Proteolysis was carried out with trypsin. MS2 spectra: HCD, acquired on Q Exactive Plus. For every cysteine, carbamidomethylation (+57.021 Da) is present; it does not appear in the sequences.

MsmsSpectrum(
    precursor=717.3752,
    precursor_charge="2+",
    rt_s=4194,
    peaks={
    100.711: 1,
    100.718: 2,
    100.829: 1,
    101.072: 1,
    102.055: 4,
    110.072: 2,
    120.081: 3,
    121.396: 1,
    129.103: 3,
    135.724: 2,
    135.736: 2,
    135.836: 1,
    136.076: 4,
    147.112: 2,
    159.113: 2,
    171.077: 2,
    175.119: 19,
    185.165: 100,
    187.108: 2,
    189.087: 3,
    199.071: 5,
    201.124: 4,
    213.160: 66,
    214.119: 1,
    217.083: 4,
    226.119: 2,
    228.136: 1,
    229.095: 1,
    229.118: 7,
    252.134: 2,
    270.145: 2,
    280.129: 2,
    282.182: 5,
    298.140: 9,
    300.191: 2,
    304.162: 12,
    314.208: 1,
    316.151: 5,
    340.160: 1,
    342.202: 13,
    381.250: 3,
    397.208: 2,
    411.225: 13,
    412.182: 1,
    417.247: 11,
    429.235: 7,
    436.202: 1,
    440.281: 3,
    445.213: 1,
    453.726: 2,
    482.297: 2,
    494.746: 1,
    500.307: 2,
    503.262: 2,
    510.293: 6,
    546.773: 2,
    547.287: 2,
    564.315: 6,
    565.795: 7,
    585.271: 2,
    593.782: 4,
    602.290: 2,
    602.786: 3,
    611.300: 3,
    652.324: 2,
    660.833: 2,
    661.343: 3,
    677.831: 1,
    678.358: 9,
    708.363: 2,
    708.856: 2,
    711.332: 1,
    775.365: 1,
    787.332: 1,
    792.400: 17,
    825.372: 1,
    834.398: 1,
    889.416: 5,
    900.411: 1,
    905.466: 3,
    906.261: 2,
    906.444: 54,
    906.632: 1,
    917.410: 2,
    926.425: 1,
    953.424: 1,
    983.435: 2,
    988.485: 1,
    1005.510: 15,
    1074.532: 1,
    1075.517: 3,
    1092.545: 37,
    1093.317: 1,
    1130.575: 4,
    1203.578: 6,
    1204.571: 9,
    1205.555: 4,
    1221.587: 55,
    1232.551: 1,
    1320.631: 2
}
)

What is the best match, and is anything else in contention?
LVESVNNNFLER
Match probability: 0.99

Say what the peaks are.
| m/z | ion |
|---|---|
| 175.12 | y1+ +R |
| 304.16 | y2+ +E |
| 417.25 | y3+ +L |
| 564.32 | y4+ +F |
| 678.36 | y5+ +N |
| 792.40 | y6+ +N |
| 906.44 | y7+ +N |
| 453.73 | y7++ |
| 1005.51 | y8+ +V |
| 503.26 | y8++ |
| 1092.55 | y9+ +S |
| 546.77 | y9++ |
| 1221.59 | y10+ +E |
| 611.30 | y10++ |
| 660.83 | y11++ +V |
| 213.16 | b2+ +LV |
| 342.20 | b3+ +E |
| 429.24 | b4+ +S |
| 1130.58 | b10+ |
| 547.29 | y4-NH3+ |
| 889.42 | y7-NH3+ |
| 445.21 | y7-NH3++ |
| 988.49 | y8-NH3+ |
| 494.75 | y8-NH3++ |
| 1074.53 | y9-H2O+ |
| 1075.52 | y9-NH3+ |
| 1203.58 | y10-H2O+ |
| 1204.57 | y10-NH3+ |
| 602.29 | y10-H2O++ |
| 602.79 | y10-NH3++ |
| 652.32 | y11-NH3++ |
| 411.23 | b4-H2O+ |
| 510.29 | b5-H2O+ |
| 185.17 | a2+ |
| 314.21 | a3+ |
| 708.36 | precursor-H2O++ |
| 708.86 | precursor-NH3++ |
| 159.11 | int SV-CO |
| 187.11 | int SV |
| 189.09 | int ES-CO |
| 199.07 | int ES-H2O |
| 201.12 | int VE-CO |
| 214.12 | int VN |
| 217.08 | int ES |
| 229.10 | int NN |
| 229.12 | int VE |
| 298.14 | int VES-H2O |
| 316.15 | int VES |
| 102.06 | Imm-E |
| 120.08 | Imm-F |

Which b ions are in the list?
b2, b3, b4 and b10.

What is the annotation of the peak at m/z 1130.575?
The m/z 1130.575 peak is b10+, meaning the first 10 residues (LVESVNNNFL), charge 1+.